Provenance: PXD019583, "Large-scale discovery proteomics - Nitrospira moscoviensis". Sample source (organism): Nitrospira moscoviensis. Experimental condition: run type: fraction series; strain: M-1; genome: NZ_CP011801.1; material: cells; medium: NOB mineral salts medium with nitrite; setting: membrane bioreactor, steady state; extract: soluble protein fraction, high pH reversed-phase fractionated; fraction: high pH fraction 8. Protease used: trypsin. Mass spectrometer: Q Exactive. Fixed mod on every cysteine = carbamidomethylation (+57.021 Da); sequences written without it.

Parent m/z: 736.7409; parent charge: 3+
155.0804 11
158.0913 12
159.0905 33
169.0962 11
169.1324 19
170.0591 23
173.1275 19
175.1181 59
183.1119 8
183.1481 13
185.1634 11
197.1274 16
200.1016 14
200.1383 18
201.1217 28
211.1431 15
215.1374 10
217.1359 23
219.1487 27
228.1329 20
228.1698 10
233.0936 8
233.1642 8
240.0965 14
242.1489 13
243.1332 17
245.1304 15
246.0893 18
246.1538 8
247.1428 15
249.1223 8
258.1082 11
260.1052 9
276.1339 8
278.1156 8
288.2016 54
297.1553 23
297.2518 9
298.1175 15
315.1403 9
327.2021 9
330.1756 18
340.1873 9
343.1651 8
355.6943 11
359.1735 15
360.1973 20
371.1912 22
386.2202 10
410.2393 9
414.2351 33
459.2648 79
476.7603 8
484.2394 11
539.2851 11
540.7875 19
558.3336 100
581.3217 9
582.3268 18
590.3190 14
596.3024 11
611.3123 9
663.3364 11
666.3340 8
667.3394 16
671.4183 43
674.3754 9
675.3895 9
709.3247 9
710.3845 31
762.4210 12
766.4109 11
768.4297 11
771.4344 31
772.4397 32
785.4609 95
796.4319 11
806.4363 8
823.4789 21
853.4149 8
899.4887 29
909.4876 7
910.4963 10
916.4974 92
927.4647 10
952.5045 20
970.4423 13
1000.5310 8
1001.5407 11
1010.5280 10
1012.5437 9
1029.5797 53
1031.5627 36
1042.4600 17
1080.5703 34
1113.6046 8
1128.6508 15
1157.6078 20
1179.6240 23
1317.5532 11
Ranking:
1) VKADPAQLEQVLMNLVVNAR [very high]
Mods: none | Formula: C96H166N28O29S | Error: -4.0 ppm | Cleavages seen: 15 of 19 | Source protein: histidine kinase (NITMOv2_0153, A0A0K2G6M1) | Position in protein: 257-276 | Species: Nitrospira moscoviensis | Neutral mass: 2207.201 Da
Fragment matches: 175.1181 -> y1 | 246.1538 -> y2 | 360.1973 -> y3 | 459.2648 -> y4 | 558.3336 -> y5 | 671.4183 -> y6 | 785.4609 -> y7 | 916.4974 -> y8 | 1029.5797 -> y9 | 1128.6508 -> y10 | 228.1698 -> b2 | 414.2351 -> b4 | 582.3268 -> b6 | 710.3845 -> b7 | 355.6943 -> b7^2 | 952.5045 -> b9 | 476.7603 -> b9^2 | 1080.5703 -> b10 | 540.7875 -> b10^2 | 1179.6240 -> b11 | 590.3190 -> b11^2 | 158.0913 -> y1-NH3 | 768.4297 -> y7-NH3 | 1012.5437 -> y9-NH3 | 211.1431 -> b2-NH3 | 247.1428 -> b5-H2O^2 | 806.4363 -> b8-NH3 | 581.3217 -> b11-H2O^2 | 169.0962 -> internal-PA | 200.1016 -> internal-AQ | 200.1383 -> internal-KA | 215.1374 -> internal-LE-CO | 217.1359 -> internal-LM-CO | 228.1329 -> internal-QV | 240.0965 -> internal-EQ-H2O | 242.1489 -> internal-QL | 243.1332 -> internal-LE | 245.1304 -> internal-LM | 246.0893 -> internal-MN | 258.1082 -> internal-EQ | 297.1553 -> internal-PAQ | 327.2021 -> internal-NLV | 359.1735 -> internal-LMN | 371.1912 -> internal-QLE | 410.2393 -> internal-PAQL | 667.3394 -> internal-PAQLEQ